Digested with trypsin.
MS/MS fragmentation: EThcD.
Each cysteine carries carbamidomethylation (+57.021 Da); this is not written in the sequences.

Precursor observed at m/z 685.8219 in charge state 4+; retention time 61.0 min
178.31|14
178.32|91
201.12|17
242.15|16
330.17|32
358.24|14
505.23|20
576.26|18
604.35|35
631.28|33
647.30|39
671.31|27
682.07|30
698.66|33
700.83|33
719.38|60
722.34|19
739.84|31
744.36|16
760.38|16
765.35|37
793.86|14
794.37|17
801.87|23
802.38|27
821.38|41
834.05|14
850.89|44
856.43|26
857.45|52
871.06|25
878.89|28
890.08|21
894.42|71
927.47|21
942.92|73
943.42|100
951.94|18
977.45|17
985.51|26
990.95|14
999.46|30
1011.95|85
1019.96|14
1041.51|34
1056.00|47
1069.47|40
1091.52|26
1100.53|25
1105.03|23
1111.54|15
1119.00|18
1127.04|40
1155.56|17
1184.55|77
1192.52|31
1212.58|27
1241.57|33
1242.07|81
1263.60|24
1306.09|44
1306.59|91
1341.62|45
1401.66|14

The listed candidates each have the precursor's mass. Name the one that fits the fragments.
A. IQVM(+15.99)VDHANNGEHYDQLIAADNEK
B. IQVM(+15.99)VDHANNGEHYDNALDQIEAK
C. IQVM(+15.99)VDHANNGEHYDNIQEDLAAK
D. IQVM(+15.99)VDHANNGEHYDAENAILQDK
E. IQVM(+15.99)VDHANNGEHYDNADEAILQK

A, sequence IQVM(+15.99)VDHANNGEHYDQLIAADNEK.

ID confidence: confident
Peaks accounted for: 505.23 y4, 576.26 y5, 647.30 y6, 760.38 y7, 801.87 y14^2+, 1019.96 y18^2+, 631.28 z6, 744.36 z7, 857.45 z8, 985.51 z9, 1100.53 z10, 1263.60 z11, 700.83 z12^2+, 765.35 z13^2+, 793.86 z14^2+, 850.89 z15^2+, 943.42 z17^2+, 1011.95 z18^2+, 1069.47 z19^2+, 1119.00 z20^2+, 1192.52 z21^2+, 242.15 b2, 990.95 b17^2+, 698.66 b18^3+, 722.34 b19^3+, 358.24 c3, 604.35 c5, 719.38 c6, 856.43 c7, 927.47 c8, 1041.51 c9, 1155.56 c10, 1212.58 c11, 1341.62 c12, 671.31 c12^2+, 739.84 c13^2+, 821.38 c14^2+, 878.89 c15^2+, 942.92 c16^2+, 999.46 c17^2+, 1056.00 c18^2+, 1091.52 c19^2+, 1127.04 c20^2+, 1184.55 c21^2+, 1241.57 c22^2+, 1306.09 c23^2+, 871.06 c23^3+, 1401.66 z12+1, 1306.59 b12-18, 794.37 z14^2+ M+1, 802.38 y14^2+ M+1, 1242.07 c22^2+ M+1